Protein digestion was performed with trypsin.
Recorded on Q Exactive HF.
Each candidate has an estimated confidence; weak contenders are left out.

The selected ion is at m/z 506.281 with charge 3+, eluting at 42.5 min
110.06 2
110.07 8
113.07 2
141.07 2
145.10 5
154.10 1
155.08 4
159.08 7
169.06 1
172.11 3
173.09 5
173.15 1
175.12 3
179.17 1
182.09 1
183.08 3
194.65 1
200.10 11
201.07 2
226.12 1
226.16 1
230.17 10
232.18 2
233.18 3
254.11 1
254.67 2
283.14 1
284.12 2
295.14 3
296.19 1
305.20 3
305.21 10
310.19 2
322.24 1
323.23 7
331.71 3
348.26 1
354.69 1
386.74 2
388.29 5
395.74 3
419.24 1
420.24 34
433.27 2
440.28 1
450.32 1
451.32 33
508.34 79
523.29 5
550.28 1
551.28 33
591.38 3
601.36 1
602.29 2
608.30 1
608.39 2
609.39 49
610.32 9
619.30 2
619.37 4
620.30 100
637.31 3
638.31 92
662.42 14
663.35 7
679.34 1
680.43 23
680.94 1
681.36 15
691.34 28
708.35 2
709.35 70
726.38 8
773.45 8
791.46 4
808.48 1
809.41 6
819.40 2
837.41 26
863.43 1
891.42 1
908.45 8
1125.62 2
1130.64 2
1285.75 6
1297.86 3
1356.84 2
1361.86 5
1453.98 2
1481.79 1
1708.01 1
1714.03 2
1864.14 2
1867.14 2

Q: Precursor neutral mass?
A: 1515.821 Da. Working: subtract the proton mass 1.00728 from the m/z, then multiply by 3.

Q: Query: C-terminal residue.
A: Lysine (K)

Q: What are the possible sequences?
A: (tmtpro)-DMSAQATGK(tmtpro) (confident, 99%)

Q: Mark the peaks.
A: SA-H2O internal = 141.07, AT-CO internal = 145.10, AT-H2O internal = 155.08, SA internal = 159.08, AQ-CO internal = 172.11, AT internal = 173.09, AQ internal = 200.10, y1^2+ = 226.16, y2^2+ = 254.67, y3-H2O^2+ = 296.19, y3^2+ = 305.20, intact tag = 305.21, y4-H2O^2+ = 331.71, y5-H2O^2+ = 395.74, b1 = 420.24, y1 = 451.32, y2 = 508.34, a2 = 523.29, b2 = 551.28, y3-H2O = 591.38, y3 = 609.39, a3 = 610.32, b3-H2O = 620.30, b3 = 638.31, y4-H2O = 662.42, y4 = 680.43, a4 = 681.36, b4-H2O = 691.34, b4 = 709.35, y5-NH3 = 791.46, y5 = 808.48, a5 = 809.41, b5-H2O = 819.40, b5 = 837.41, b6-NH3 = 891.42, b6 = 908.45

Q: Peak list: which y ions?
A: y1, y2, y3, y4 and y5.

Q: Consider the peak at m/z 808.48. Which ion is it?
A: m/z 808.48 is due to y5, that is, the last 5 residues (QATGK), charge 1+.

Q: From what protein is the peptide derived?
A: Alanine--tRNA ligase, cytoplasmic (Aars1, P50475), residues 935 to 943.